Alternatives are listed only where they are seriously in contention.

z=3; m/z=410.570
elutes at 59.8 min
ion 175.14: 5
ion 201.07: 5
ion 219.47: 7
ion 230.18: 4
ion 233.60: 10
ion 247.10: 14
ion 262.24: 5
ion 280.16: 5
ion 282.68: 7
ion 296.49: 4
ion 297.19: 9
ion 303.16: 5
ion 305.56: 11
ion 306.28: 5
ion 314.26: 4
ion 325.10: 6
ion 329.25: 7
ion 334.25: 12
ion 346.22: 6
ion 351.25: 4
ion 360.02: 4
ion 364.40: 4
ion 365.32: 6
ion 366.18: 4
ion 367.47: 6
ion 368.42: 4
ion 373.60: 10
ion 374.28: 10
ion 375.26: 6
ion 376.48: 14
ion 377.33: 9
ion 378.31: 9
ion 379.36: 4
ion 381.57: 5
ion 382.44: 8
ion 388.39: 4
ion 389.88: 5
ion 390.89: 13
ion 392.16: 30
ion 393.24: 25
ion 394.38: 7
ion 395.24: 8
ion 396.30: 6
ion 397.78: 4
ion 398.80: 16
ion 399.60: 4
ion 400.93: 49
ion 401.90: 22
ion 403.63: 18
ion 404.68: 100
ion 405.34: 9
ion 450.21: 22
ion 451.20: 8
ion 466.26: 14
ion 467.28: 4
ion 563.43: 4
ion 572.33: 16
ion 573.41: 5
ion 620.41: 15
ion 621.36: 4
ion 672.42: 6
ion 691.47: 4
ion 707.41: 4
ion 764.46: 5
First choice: [+229.1629]-VHGSGLFQR [high, 99%]
Backbone bonds with an ion: 8 of 8; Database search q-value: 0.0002; Order not shown by the fragments: none
Matched peaks:
ion 175.14: 5 [y1+]
ion 201.07: 5 [?]
ion 219.47: 7 [?]
ion 230.18: 4 [?]
ion 233.60: 10 [b2++]
ion 247.10: 14 [?]
ion 262.24: 5 [?]
ion 280.16: 5 [?]
ion 282.68: 7 [?]
ion 296.49: 4 [?]
ion 297.19: 9 [?]
ion 303.16: 5 [y2+]
ion 305.56: 11 [b4++]
ion 306.28: 5 [?]
ion 314.26: 4 [?]
ion 325.10: 6 [?]
ion 329.25: 7 [b1+]
ion 334.25: 12 [b5++]
ion 346.22: 6 [?]
ion 351.25: 4 [?]
ion 360.02: 4 [?]
ion 364.40: 4 [?]
ion 365.32: 6 [?]
ion 366.18: 4 [?]
ion 367.47: 6 [?]
ion 368.42: 4 [?]
ion 373.60: 10 [?]
ion 374.28: 10 [?]
ion 375.26: 6 [?]
ion 376.48: 14 [?]
ion 377.33: 9 [?]
ion 378.31: 9 [?]
ion 379.36: 4 [?]
ion 381.57: 5 [?]
ion 382.44: 8 [?]
ion 388.39: 4 [?]
ion 389.88: 5 [?]
ion 390.89: 13 [b6++]
ion 392.16: 30 [?]
ion 393.24: 25 [?]
ion 394.38: 7 [?]
ion 395.24: 8 [?]
ion 396.30: 6 [?]
ion 397.78: 4 [?]
ion 398.80: 16 [?]
ion 399.60: 4 [?]
ion 400.93: 49 [?]
ion 401.90: 22 [?]
ion 403.63: 18 [?]
ion 404.68: 100 [parent-H2O+++]
ion 405.34: 9 [?]
ion 450.21: 22 [y3+]
ion 451.20: 8 [?]
ion 466.26: 14 [b2+]
ion 467.28: 4 [b2+ isotope]
ion 563.43: 4 [y4+]
ion 572.33: 16 [?]
ion 573.41: 5 [?]
ion 620.41: 15 [y5+]
ion 621.36: 4 [y5+ isotope]
ion 672.42: 6 [?]
ion 691.47: 4 [?]
ion 707.41: 4 [y6+]
ion 764.46: 5 [y7+]

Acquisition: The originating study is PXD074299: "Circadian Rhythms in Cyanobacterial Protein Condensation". The biological source of the sample is Synechococcus elongatus PCC 7942 = FACHB-805. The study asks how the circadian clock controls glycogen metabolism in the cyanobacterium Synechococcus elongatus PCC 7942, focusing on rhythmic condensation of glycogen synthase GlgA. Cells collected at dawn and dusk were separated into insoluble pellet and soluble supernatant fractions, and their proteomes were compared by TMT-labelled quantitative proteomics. Pellet and supernatant proteins chloroform-methanol extracted, trypsin digested, TMT labelled and fractionated; nano C18 Reprosil column, 180 min ACN gradient, Orbitrap Fusion Lumos DDA top20 HCD. Sample conditions: strain: PCC 7942; time: dawn; extract: soluble supernatant fraction. Protein digestion was performed with trypsin. The spectra come from Orbitrap Fusion Lumos, and fragmentation was by CID. Fragment tolerance: 0.5 m/z.